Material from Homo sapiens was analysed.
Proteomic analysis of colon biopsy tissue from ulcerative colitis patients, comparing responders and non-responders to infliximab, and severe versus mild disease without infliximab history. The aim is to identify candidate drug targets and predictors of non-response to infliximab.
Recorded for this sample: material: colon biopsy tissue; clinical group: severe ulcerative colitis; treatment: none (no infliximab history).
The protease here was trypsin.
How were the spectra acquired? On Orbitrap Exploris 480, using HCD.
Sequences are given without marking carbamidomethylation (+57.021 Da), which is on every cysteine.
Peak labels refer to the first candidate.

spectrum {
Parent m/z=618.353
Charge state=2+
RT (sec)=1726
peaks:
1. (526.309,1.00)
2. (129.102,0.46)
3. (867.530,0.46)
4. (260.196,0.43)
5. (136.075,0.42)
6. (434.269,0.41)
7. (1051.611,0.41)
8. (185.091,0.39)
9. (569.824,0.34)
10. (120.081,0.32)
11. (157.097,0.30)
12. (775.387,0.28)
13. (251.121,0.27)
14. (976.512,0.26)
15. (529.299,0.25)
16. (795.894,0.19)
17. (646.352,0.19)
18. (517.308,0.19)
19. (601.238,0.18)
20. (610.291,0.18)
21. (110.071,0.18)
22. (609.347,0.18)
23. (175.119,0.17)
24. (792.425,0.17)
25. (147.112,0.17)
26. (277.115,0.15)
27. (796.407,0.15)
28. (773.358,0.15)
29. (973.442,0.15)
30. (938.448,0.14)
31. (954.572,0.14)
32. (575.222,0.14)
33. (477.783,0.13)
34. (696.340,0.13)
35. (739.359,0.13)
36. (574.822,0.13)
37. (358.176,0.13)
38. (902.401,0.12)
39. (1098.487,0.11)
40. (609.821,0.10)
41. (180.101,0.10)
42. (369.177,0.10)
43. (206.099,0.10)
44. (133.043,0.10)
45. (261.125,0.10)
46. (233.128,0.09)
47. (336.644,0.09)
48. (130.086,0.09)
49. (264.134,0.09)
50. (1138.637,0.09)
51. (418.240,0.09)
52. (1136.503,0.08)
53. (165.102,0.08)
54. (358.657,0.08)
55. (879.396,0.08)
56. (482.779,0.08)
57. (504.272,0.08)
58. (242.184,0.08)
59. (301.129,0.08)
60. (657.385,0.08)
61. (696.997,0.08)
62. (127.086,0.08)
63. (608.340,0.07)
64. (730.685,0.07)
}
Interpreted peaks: y1 +K = 147.112, y2 +I = 260.196, y5 +PGD = 529.299, y6 +K = 657.385, y8 +PI = 867.530, y8++ = 434.269, y9 +S = 954.572, y9++ = 477.783, y10 +P = 1051.611, y10++ = 526.309, y11 +S = 1138.637, y11++ = 569.824, b2 +PS = 185.091, b4 +PS = 369.177, b10 = 976.512, y1-H2O = 129.102, y1-NH3 = 130.086, y2-H2O = 242.184, y10-H2O++ = 517.308, b3-H2O = 264.134, a2 = 157.097, prec-H2O++ = 609.347, PIKPGD internal = 608.340
Call: PSPSPIKPGDIK (prob. 99%)
Mods: none; Chemical formula: C56H94N14O17; Calculated mass: 1234.6921 Da; Cleavages seen: 8 of 11; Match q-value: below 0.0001; Protein match: Ubiquitin recognition factor in ER-associated degradation protein 1 (UFD1, Q92890); Location: 244-255; Order not shown by the fragments: P5-I6, P8-D10